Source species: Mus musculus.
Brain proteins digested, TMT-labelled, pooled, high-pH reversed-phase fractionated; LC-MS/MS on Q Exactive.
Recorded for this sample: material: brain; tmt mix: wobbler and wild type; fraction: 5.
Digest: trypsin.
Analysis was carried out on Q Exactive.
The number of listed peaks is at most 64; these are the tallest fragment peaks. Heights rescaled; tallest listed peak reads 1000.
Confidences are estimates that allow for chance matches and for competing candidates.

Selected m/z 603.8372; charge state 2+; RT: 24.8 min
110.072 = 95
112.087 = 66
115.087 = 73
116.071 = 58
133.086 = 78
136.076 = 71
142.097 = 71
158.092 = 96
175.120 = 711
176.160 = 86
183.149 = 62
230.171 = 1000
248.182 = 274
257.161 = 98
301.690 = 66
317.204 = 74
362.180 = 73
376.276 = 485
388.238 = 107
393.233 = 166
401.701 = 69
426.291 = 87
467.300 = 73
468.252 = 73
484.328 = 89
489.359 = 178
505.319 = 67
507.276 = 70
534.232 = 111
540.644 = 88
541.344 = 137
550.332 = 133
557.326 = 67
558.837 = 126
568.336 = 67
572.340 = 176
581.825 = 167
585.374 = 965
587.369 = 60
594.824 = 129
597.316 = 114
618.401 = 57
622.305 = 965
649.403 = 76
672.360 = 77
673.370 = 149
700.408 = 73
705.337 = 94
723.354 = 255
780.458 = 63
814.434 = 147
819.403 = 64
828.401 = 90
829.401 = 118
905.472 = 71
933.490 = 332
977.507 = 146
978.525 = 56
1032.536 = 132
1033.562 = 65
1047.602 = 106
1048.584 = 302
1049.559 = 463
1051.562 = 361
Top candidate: [TMT6plex]-YNDTPIVR (confidence 0.99)
Mods: a TMT 6/10/11-plex tag on the N-terminus; Calculated monoisotopic mass: 1205.6607 Da; Stretches of unproven order: P5-I6
Assignments: 112.087 (imm R-NH3); 136.076 (imm Y); 158.092 (y1-NH3); 175.120 (y1); 230.171 (intact tag); 257.161 (y2-NH3); 393.233 (b1); 467.300 (y4-NH3); 484.328 (y4); 507.276 (b2); 568.336 (y5-NH3); 585.374 (y5); 594.824 (p-H2O²⁺); 622.305 (b3); 700.408 (y6); 705.337 (b4-H2O); 723.354 (b4); 814.434 (y7); 933.490 (b6)